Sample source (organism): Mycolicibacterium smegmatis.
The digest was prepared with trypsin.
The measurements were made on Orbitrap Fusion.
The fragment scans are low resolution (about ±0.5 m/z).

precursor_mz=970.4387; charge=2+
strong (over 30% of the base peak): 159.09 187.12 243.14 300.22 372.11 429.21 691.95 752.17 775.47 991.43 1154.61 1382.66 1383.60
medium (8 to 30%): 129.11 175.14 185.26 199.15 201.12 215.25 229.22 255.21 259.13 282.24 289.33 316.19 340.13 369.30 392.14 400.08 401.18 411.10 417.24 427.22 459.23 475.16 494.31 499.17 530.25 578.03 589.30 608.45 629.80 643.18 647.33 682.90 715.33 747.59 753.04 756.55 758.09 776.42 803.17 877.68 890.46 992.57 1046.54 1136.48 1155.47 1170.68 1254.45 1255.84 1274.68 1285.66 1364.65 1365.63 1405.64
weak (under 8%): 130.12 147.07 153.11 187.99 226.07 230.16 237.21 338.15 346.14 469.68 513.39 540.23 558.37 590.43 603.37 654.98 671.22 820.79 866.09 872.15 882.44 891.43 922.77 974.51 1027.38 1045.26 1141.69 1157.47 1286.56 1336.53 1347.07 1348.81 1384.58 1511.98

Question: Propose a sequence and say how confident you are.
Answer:
1. SVLEEPMYTDGEGDRNK (prob. 0.99)

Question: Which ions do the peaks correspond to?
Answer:
129.11  y1-H2O
147.07  y1
159.09  a2
187.12  b2
243.14  y2-H2O
282.24  b3-H2O
300.22  b3
401.18  a4
417.24  y3
429.21  b4
530.25  a5
540.23  b5-H2O
558.37  b5
578.03  y10++
589.30  y5
590.43  y5 isotope
691.95  y12++
756.55  y13++
775.47  y7
776.42  y7 isotope
820.79  y14++
877.68  y15++
890.46  y8
891.43  y8 isotope
974.51  y9-NH3
991.43  y9
992.57  y9 isotope
1136.48  y10-H2O
1154.61  y10
1155.47  y10 isotope
1285.66  y11
1286.56  y11 isotope
1364.65  y12-H2O
1365.63  y12-NH3
1382.66  y12
1383.60  y12 isotope

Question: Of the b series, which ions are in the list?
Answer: b2, b3, b4 and b5.

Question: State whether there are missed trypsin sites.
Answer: Cleavage was missed after R15, for a total of 1.

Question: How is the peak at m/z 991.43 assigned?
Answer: The m/z 991.43 peak is y9, meaning the last 9 residues (TDGEGDRNK), charge 1+.